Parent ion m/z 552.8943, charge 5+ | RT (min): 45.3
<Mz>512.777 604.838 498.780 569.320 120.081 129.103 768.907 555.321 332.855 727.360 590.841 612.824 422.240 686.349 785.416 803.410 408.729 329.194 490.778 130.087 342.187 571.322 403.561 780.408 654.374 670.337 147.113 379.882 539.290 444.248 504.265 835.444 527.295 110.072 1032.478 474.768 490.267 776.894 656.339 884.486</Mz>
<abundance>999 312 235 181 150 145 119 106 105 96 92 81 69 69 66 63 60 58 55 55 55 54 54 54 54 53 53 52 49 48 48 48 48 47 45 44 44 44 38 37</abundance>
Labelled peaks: 147.113 [y1 +K], 422.240 [y3 +FQ], 835.444 [y7], 474.768 [y8++ +L], 539.290 [y9++ +E], 612.824 [y10++ +F], 670.337 [y11++ +D], 727.360 [y12++ +N], 776.894 [y13++ +V], 408.729 [b7++], 444.248 [b8++ +A], 512.777 [b9++ +H], 342.187 [b9+++], 569.320 [b10++ +L], 379.882 [b10+++], 604.838 [b11++ +A], 403.561 [b11+++], 654.374 [b12++ +V], 768.907 [b14++ +ND], 780.408 [b21+++], 129.103 [y1-H2O], 130.087 [y1-NH3], 803.410 [y14-H2O++], 504.265 [b9-NH3++], 110.072 [imm(H)], 120.081 [imm(F)]
Suggested sequence: GLFRRGEAHLAVNDFELARADFQK
Estimated confidence: 99%
Precursor mass error: +3.5 ppm
Matched intensity: 74%
Protein match: Peptidyl-prolyl cis-trans isomerase FKBP4 (FKBP4, Q02790)
Taxon: Homo sapiens
Neutral mass: 2759.435 Da
Residues whose order the peaks leave open: G1-E7, A18-D21, F22-Q23

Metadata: Source organism: Homo sapiens. Digested with trypsin. The data were collected using HCD fragmentation.